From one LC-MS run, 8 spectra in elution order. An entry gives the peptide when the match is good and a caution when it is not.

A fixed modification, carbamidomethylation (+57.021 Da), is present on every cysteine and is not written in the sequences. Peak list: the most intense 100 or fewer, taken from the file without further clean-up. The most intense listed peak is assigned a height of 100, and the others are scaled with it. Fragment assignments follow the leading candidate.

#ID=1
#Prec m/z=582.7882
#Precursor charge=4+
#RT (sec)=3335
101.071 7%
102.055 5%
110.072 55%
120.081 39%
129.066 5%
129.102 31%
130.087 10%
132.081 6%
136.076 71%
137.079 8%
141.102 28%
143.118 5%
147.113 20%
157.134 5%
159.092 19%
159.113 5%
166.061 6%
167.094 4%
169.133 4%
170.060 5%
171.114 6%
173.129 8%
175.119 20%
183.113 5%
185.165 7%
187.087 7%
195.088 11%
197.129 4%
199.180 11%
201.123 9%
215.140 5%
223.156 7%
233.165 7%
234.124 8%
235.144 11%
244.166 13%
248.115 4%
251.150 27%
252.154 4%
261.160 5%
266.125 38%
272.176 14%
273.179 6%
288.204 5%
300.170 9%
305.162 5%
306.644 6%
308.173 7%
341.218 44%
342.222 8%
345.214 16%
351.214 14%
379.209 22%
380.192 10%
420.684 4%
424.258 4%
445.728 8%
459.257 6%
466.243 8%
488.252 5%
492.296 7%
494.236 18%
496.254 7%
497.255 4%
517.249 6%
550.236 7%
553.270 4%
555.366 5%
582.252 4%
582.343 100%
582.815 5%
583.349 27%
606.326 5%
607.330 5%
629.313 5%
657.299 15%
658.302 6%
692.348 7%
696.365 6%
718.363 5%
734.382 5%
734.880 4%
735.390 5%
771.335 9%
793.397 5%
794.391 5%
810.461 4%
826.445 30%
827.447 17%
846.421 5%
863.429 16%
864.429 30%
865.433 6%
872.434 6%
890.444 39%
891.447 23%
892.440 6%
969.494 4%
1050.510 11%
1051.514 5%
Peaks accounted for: 147.11 y1, 244.17 y2, 341.22 y3, 171.11 y3(2+), 488.25 y4, 692.35 y6, 793.40 y7, 890.44 y8, 445.73 y8(2+), 251.15 b2, 380.19 b3, 494.24 b4, 657.30 b5, 771.34 b6, 846.42 b16(2+), 129.10 y1-18, 130.09 y1-17, 424.26 y4-64, 826.45 y8-64, 872.43 y8-18, 420.68 b7-18(2+), 223.16 a2, 466.24 a4, 101.07 internal AG-28, 129.07 internal AG, 167.09 internal GH-28, 173.13 internal SI-28, 183.11 internal SI-18, 195.09 internal GH, 201.12 internal SI, 266.13 internal AGH, 308.17 internal GHI, 379.21 internal IAGH, 550.24 internal PTGFM(ox), 102.06 immonium E, 110.07 immonium H, 120.08 immonium F, 136.08 immonium Y, 137.08 immonium Y iso1, 252.15 b2 iso1, 342.22 y3 iso1, 658.30 b5 iso1, 827.45 y8-64 iso1, 891.45 y8 iso1
Possible sequences:
1. LHENYNSSIAGHIPTGFM(ox)PPK with an M+2 precursor, firm, 99%

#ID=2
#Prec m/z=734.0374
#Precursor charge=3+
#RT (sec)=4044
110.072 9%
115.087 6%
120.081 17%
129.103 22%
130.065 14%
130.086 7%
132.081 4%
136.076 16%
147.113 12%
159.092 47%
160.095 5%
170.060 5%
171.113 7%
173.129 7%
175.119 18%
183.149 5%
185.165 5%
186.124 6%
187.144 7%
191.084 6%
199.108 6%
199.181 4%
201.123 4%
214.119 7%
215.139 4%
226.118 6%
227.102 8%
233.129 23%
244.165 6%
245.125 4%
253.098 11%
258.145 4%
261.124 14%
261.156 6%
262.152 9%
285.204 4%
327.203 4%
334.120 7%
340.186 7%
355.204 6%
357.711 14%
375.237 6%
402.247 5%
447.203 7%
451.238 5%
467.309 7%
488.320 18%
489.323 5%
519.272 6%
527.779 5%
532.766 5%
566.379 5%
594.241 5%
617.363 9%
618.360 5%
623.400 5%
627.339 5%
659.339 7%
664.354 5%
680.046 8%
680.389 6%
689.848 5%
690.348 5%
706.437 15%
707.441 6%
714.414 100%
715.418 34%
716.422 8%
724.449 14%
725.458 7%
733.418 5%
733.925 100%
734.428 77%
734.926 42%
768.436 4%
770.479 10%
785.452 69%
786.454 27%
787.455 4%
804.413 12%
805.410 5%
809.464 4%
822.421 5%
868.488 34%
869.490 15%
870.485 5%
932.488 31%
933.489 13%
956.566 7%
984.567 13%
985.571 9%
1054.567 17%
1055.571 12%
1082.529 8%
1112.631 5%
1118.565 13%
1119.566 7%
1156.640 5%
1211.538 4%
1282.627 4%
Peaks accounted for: 175.12 y1, 262.15 y2, 375.24 y3, 488.32 y4, 617.36 y5, 714.41 y6, 357.71 y6(2+), 785.45 y7, 932.49 y8, 1118.57 y9, 689.85 y11(2+), 285.20 b2, 664.35 b5, 822.42 b7, 245.13 y2-17, 868.49 y8-64, 1054.57 y9-64, 467.31 b4-98, 566.38 b5-98, 623.40 b6-98, 724.45 b7-98, 804.41 b7-18, 451.24 b8-18(2+), 984.57 b9-98, 532.77 b9-18(2+), 659.34 b11-98(2+), 171.11 internal TP-28, 173.13 internal IS-28, 199.11 internal TP, 201.12 internal IS, 227.10 internal PE, 233.13 internal PY-28, 258.15 internal VGT, 261.12 internal PY, 334.12 internal WM(ox), 340.19 internal PEL, 447.20 internal PYW, 594.24 internal PYWM(ox), 136.08 immonium Y, 159.09 immonium W, 160.10 immonium W iso1, 489.32 y4 iso1, 690.35 y11(2+) iso1, 715.42 y6 iso1, 716.42 y6 iso2, 725.46 b7-98 iso1, 786.45 y7 iso1, 787.46 y7 iso2, 805.41 b7-18 iso1, 869.49 y8-64 iso1, 933.49 y8 iso1, 985.57 b9-98 iso1, 1055.57 y9-64 iso1, 1119.57 y9 iso1
Possible sequences:
1. RKS(ph)LVGTPYWM(ox)APELISR, fair, 70%
2. none of these, speculative, 30%

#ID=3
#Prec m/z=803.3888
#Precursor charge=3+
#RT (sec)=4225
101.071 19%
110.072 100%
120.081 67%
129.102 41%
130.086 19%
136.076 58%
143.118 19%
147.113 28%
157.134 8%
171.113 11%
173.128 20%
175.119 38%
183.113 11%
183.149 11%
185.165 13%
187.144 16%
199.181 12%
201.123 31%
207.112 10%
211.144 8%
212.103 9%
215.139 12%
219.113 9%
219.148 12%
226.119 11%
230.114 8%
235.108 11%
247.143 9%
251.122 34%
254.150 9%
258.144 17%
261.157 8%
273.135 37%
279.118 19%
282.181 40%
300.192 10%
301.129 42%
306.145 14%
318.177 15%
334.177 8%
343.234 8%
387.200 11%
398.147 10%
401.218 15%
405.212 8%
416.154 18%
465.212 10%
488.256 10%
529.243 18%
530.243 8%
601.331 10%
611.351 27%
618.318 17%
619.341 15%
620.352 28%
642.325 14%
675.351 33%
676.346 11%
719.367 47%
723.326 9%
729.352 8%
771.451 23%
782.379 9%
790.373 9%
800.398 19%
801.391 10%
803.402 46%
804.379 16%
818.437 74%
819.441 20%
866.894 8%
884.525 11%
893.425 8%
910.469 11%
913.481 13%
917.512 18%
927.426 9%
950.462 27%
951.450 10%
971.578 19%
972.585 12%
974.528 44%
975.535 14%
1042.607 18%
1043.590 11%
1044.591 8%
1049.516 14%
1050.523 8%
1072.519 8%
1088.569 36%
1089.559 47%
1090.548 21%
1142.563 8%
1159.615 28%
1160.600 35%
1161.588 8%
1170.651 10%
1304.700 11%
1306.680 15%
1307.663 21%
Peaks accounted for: 147.11 y1, 261.16 y2, 318.18 y3, 465.21 y4, 675.35 y6, 790.37 y7, 927.43 y8, 301.13 b2, 416.15 b3, 529.24 b4, 642.33 b5, 729.35 b6, 800.40 b7, 913.48 b8, 129.10 y1-18, 130.09 y1-17, 401.22 y4-64, 611.35 y6-64, 398.15 b3-18, 782.38 b7-18, 273.14 a2, 101.07 immonium Q, 110.07 immonium H, 136.08 immonium Y, 530.24 b4 iso1
Possible sequences:
1. HYDLLSALSQTSYHDPIM(ox)GNK with an M+2 precursor, firm, 98%

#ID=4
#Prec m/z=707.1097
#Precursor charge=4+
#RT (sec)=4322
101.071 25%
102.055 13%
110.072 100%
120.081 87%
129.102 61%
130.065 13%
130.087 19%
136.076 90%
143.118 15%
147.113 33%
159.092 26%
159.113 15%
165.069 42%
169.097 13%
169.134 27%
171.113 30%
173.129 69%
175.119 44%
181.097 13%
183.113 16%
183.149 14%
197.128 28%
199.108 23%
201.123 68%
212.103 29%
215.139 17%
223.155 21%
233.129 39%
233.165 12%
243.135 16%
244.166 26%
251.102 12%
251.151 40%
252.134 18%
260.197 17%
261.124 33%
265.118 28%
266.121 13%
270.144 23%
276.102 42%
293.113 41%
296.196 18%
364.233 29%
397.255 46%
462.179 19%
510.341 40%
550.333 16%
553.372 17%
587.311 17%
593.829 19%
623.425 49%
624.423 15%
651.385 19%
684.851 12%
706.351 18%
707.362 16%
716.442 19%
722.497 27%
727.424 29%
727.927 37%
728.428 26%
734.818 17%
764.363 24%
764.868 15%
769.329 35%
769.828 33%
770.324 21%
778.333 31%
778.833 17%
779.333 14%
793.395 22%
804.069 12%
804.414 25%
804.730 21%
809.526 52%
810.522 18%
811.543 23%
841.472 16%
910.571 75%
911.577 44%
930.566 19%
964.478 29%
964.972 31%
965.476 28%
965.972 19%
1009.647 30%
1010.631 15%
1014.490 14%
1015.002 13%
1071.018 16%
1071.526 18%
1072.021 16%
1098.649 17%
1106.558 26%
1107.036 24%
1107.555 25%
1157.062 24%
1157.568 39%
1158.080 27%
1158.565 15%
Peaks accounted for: 147.11 y1, 260.20 y2, 397.26 y3, 510.34 y4, 623.43 y5, 722.50 y6, 809.53 y7, 910.57 y8, 1009.65 y9, 276.10 b2, 462.18 b3, 734.82 b12(2+), 778.33 b13(2+), 129.10 y1-18, 130.09 y1-17, 212.10 b2-64, 769.33 b13-18(2+), 364.23 internal ILH, 101.07 immonium Q, 102.06 immonium E, 110.07 immonium H, 136.08 immonium Y, 159.09 immonium W, 624.42 y5 iso1, 769.83 b13-18(2+) iso1, 770.32 b13-18(2+) iso2, 778.83 b13(2+) iso1, 779.33 b13(2+) iso2, 911.58 y8 iso1
Possible sequences:
1. M(ox)QWQNVEHVGDQSPYVTSVILHIK with an M+1 precursor, firm, 99%

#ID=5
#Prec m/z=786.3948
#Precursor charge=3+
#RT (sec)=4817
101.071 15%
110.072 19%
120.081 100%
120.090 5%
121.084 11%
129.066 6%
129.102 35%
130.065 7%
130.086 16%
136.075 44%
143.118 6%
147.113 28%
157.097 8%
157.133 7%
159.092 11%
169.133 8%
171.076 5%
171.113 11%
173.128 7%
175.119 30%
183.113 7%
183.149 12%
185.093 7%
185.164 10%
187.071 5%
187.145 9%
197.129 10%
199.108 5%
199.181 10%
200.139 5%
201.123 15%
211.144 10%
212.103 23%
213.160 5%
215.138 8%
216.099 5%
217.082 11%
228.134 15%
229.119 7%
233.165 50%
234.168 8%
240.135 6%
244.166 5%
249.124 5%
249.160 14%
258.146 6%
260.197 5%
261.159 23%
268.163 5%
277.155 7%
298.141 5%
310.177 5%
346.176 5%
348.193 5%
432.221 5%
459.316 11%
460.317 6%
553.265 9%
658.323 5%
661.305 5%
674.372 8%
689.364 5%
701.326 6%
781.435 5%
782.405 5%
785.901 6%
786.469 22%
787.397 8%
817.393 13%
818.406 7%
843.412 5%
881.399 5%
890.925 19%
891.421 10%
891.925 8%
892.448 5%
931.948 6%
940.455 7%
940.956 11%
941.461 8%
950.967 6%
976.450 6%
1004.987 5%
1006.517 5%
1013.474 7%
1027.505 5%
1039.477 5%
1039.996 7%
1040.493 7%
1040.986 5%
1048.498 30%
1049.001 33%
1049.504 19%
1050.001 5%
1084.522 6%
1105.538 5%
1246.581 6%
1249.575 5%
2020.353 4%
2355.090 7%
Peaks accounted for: 175.12 y1, 459.32 y3, 689.36 y5, 1105.54 y9, 553.27 y9(2+), 661.31 y11(2+), 817.39 y14(2+), 890.93 y15(2+), 940.46 y16(2+), 1004.99 y17(2+), 1048.50 y18(2+), 261.16 b2, 348.19 b3, 1013.47 b18(2+), 931.95 y16-17(2+), 1040.00 y18-17(2+), 233.17 a2, 101.07 immonium Q, 120.08 immonium F, 121.08 immonium F iso1, 234.17 a2 iso1, 460.32 y3 iso1, 891.42 y15(2+) iso1, 891.93 y15(2+) iso2, 940.96 y16(2+) iso1, 941.46 y16(2+) iso2, 1040.49 y18-17(2+) iso1, 1040.99 y18-17(2+) iso2, 1049.00 y18(2+) iso1, 1049.50 y18(2+) iso2, 1050.00 y18(2+) iso3
Possible sequences:
1. FLSEVFAQLTDEATDDDKRR with an M+1 precursor, good, 90%

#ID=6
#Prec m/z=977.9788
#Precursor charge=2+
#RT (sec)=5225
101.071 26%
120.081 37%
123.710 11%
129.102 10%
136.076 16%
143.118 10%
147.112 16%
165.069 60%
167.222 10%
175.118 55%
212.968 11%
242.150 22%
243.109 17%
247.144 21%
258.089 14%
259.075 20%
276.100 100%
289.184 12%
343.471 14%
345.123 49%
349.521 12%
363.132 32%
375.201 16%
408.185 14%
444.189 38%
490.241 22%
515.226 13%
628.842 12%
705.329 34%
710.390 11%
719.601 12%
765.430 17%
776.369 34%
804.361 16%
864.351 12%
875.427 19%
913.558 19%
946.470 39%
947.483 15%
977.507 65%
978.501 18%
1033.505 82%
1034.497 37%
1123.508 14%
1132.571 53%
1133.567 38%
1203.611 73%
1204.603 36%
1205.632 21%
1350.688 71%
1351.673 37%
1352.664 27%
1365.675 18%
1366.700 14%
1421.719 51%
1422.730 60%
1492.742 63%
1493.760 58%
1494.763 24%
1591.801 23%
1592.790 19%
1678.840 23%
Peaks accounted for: 175.12 y1, 490.24 y3, 705.33 y5, 776.37 y6, 875.43 y7, 946.47 y8, 1033.51 y9, 1132.57 y10, 1203.61 y11, 1350.69 y12, 1421.72 y13, 1492.74 y14, 1591.80 y15, 1678.84 y16, 276.10 b2, 363.13 b3, 258.09 b2-18, 259.08 b2-17, 345.12 b3-18, 444.19 b4-18, 515.23 b5-18, 804.36 b8-18, 242.15 internal VAA, 101.07 immonium Q, 120.08 immonium F, 1133.57 y10 iso1, 1422.73 y13 iso1
Possible sequences:
1. M(ox)QSVAAFAVSAVASQWER with an M+1 precursor, firm, 99%

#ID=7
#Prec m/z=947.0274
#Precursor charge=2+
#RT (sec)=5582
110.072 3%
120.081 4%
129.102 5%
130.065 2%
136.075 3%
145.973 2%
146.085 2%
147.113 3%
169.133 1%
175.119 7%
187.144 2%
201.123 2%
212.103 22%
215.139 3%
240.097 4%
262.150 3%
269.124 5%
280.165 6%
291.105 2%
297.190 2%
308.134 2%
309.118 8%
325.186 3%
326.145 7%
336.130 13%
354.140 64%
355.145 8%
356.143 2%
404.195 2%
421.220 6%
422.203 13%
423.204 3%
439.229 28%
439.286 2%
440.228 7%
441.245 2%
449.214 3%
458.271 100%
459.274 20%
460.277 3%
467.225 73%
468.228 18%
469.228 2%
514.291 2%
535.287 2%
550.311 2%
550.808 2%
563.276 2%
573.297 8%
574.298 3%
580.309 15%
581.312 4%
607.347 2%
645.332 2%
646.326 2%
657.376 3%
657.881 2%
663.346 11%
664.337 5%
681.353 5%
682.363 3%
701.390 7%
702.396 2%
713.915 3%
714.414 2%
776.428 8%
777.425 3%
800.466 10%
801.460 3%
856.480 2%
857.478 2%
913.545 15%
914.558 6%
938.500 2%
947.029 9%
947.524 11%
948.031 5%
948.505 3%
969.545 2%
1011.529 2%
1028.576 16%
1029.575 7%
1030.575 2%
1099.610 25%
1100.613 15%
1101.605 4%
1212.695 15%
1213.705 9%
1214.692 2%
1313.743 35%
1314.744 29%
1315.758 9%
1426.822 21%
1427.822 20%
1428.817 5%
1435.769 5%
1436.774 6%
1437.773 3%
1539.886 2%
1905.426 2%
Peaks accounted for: 175.12 y1, 262.15 y2, 458.27 y4, 573.30 y5, 701.39 y6, 800.47 y7, 913.55 y8, 1028.58 y9, 1099.61 y10, 550.31 y10(2+), 1212.70 y11, 1313.74 y12, 657.38 y12(2+), 1426.82 y13, 713.92 y13(2+), 240.10 b3, 354.14 b4, 467.23 b5, 580.31 b6, 681.35 b7, 1435.77 b14, 441.25 y4-17, 336.13 b4-18, 449.21 b5-18, 563.28 b6-17, 663.35 b7-18, 664.34 b7-17, 776.43 b8-18, 212.10 a3, 326.15 a4, 439.23 a5, 938.50 prec-17(2+), 947.03 prec(2+), 187.14 internal IT-28, 215.14 internal IT, 269.12 internal GPN, 325.19 internal PNI, 355.15 b4 iso1, 440.23 a5 iso1, 459.27 y4 iso1, 460.28 y4 iso2, 468.23 b5 iso1, 469.23 b5 iso2, 550.81 y10(2+) iso1, 574.30 y5 iso1, 581.31 b6 iso1, 657.88 y12(2+) iso1, 702.40 y6 iso1, 714.41 y13(2+) iso1, 777.43 b8-18 iso1, 947.52 prec(2+) iso1, 948.03 prec(2+) iso2, 1029.58 y9 iso1, 1030.58 y9 iso2, 1100.61 y10 iso1, 1213.71 y11 iso1, 1314.74 y12 iso1, 1315.76 y12 iso2, 1427.82 y13 iso1, 1428.82 y13 iso2, 1436.77 b14 iso1, 1437.77 b14 iso2
Possible sequences:
1. (fo)-GGPNIITLADIVKDPVSR, good, 85%
2. none of these, speculative, 15%

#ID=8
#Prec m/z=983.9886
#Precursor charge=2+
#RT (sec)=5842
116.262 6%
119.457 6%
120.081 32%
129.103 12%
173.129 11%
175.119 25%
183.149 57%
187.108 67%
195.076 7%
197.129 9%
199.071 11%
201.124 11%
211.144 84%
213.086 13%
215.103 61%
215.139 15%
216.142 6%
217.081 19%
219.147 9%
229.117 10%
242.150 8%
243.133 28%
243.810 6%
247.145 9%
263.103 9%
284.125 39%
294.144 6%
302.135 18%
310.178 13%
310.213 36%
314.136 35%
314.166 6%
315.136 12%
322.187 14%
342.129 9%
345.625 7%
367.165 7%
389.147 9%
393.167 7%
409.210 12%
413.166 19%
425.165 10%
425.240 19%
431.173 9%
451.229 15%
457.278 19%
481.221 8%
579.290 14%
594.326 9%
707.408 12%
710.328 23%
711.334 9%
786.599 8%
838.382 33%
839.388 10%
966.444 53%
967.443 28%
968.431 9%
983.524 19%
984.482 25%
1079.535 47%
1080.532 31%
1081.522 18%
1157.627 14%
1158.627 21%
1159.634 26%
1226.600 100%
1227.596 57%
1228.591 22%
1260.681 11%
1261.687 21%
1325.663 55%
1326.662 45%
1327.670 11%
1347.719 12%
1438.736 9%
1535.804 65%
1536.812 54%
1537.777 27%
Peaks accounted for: 175.12 y1, 322.19 y2, 451.23 y3, 579.29 y4, 710.33 y5, 838.38 y6, 966.44 y7, 1079.54 y8, 1226.60 y9, 1325.66 y10, 1438.74 y11, 1535.80 y12, 215.10 b2, 302.14 b3, 431.17 b4, 284.13 b3-18, 413.17 b4-18, 187.11 a2, 183.15 internal PI-28, 199.07 internal SE-18, 211.14 internal PI, 217.08 internal SE, 219.15 internal VF-28, 242.15 internal LQ, 247.15 internal VF, 310.21 internal PIV, 314.14 internal SEP, 389.15 internal MQE, 457.28 internal PIVF, 120.08 immonium F, 711.33 y5 iso1, 839.39 y6 iso1, 967.44 y7 iso1, 1080.53 y8 iso1, 1227.60 y9 iso1, 1228.59 y9 iso2, 1326.66 y10 iso1, 1327.67 y10 iso2, 1536.81 y12 iso1
Possible sequences:
1. DVSEPIVFLQQMQEFR with an M+1 precursor, firm, 99%

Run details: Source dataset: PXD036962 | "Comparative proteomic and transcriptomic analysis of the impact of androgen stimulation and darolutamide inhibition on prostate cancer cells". The sample was obtained from Homo sapiens. The sample: strain: VCaP; material: prostate cancer cell line. Protein digestion was performed with trypsin. The spectra come from Q Exactive Plus, and fragmentation was by HCD.